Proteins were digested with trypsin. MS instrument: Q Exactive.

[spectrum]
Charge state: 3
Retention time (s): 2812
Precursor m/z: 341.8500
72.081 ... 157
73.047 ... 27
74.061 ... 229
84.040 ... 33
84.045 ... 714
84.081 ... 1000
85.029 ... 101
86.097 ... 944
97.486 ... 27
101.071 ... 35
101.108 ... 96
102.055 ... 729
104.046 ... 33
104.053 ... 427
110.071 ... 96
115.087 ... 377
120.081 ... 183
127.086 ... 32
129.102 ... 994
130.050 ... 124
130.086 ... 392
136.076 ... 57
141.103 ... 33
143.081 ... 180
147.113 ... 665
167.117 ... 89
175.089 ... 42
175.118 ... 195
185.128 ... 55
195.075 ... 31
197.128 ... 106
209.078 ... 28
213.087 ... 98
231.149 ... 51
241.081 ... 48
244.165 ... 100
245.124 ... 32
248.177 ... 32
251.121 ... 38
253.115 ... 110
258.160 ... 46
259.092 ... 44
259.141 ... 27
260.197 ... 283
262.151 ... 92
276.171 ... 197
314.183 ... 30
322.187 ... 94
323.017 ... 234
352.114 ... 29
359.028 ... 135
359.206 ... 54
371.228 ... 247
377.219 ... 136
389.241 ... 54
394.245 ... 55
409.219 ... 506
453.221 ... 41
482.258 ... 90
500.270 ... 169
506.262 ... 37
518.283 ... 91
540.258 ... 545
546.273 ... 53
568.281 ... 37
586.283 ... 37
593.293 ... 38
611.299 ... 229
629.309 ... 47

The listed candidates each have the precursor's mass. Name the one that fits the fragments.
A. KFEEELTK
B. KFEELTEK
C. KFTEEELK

(C)

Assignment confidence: firm
Fragment matches: 84.081 -> K-NH3 immonium, 129.102 -> y1-H2O, 86.097 -> L/I immonium, 102.055 -> E immonium, 84.045 -> E-H2O immonium, 147.113 -> y1, 130.086 -> y1-NH3, 260.197 -> y2, 371.228 -> y3-H2O, 74.061 -> y1++, 276.171 -> b2, 120.081 -> F immonium, 500.270 -> y4-H2O, 377.219 -> b3, 101.108 -> a1, 518.283 -> y4, 389.241 -> y3, 359.206 -> b3-H2O, 629.309 -> y5-H2O, 258.160 -> b2-H2O, 506.262 -> b4, 245.124 -> b4-NH3++, 248.177 -> a2, 259.141 -> b2-NH3